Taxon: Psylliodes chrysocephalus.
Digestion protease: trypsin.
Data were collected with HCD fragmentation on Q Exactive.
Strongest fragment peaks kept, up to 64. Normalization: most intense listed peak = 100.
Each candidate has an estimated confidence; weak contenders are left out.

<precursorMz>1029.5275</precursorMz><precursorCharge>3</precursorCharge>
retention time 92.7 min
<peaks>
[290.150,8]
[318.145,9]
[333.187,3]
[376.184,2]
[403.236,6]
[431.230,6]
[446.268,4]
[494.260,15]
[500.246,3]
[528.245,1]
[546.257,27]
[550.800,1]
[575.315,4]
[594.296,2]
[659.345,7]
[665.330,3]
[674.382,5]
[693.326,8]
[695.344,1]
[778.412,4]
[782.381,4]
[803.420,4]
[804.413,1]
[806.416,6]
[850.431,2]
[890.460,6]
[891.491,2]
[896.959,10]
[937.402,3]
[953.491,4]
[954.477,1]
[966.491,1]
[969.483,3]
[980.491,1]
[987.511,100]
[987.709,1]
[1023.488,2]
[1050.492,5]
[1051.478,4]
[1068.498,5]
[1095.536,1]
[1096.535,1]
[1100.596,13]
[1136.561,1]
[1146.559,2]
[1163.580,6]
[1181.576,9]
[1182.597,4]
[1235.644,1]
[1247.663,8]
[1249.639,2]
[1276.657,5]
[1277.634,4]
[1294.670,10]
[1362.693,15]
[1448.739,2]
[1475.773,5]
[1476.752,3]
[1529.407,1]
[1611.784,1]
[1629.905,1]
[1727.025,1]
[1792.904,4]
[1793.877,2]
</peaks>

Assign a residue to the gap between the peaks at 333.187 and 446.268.
A gap of 113.081 fits leucine or isoleucine (L/I), residue mass 113.084.

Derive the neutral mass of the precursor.
Taking the proton mass 1.00728 off the m/z and then multiplying by 3 gives 3085.561 Da.

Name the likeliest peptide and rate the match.
GSGLTYNDFIILPGYIDFLPSEVELASR [99%]

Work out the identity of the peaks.
| m/z | ion |
|---|---|
| 318.145 | int PGY |
| 333.187 | y3 |
| 376.184 | int DFI |
| 431.230 | int LPGY |
| 446.268 | y4 |
| 494.260 | y9 2+ |
| 546.257 | int PGYID |
| 550.800 | y10 2+ |
| 575.315 | y5 |
| 674.382 | y6 |
| 693.326 | b7 |
| 803.420 | y7 |
| 890.460 | y8 |
| 896.959 | y16 2+ |
| 937.402 | b9-H2O |
| 953.491 | y17 2+ |
| 987.511 | y9 |
| 1050.492 | b10-H2O |
| 1051.478 | b10-NH3 |
| 1068.498 | b10 |
| 1100.596 | y10 |
| 1163.580 | b11-H2O |
| 1181.576 | b11 |
| 1247.663 | y11 |
| 1276.657 | b12-H2O |
| 1277.634 | b12-NH3 |
| 1294.670 | b12 |
| 1362.693 | y12 |
| 1448.739 | b14 |
| 1475.773 | y13 |
| 1611.784 | b15 |
| 1792.904 | y16 |